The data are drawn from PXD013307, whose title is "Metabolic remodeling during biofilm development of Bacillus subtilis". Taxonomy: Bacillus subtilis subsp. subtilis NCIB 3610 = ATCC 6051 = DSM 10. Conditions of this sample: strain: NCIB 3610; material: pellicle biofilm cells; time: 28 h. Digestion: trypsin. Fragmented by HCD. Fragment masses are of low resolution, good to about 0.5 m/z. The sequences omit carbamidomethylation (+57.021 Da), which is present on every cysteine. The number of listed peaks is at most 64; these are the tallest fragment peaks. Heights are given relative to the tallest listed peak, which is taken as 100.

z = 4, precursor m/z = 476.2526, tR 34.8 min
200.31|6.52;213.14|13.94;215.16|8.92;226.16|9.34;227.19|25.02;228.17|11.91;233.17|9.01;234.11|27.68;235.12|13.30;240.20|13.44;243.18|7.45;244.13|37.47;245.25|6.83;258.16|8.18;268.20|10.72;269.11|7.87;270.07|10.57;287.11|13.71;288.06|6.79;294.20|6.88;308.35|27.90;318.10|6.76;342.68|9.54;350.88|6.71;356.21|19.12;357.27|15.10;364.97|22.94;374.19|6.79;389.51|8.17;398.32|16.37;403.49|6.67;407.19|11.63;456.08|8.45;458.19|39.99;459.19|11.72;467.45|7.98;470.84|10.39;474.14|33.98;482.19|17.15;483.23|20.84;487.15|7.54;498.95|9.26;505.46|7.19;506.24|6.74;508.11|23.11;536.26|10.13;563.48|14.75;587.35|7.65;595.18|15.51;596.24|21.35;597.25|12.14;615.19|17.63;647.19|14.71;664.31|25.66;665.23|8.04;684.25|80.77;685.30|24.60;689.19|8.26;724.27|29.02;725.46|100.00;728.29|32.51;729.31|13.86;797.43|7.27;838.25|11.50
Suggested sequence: HVHIQLPDGQIQEYPK, very strong, 99%
Mods: none; Chemical formula: C86H132N24O25; Calculated monoisotopic mass: 1900.9795 Da; Error: +0.9 ppm; Cleavages seen: 10 of 15; Source protein: Threonine--tRNA ligase 2 (thrZ, P18256); Residues: 4-19; Organism: Bacillus subtilis
Ions assigned: 244.13 -> y2, 407.19 -> y3, 536.26 -> y4, 664.31 -> y5, 374.19 -> b3, 487.15 -> b4, 615.19 -> b5, 728.29 -> b6, 470.84 -> b8^2, 563.48 -> b10^2, 684.25 -> b12^2, 647.19 -> y5-NH3, 797.43 -> a7, 665.23 -> y5+i, 729.31 -> b6+i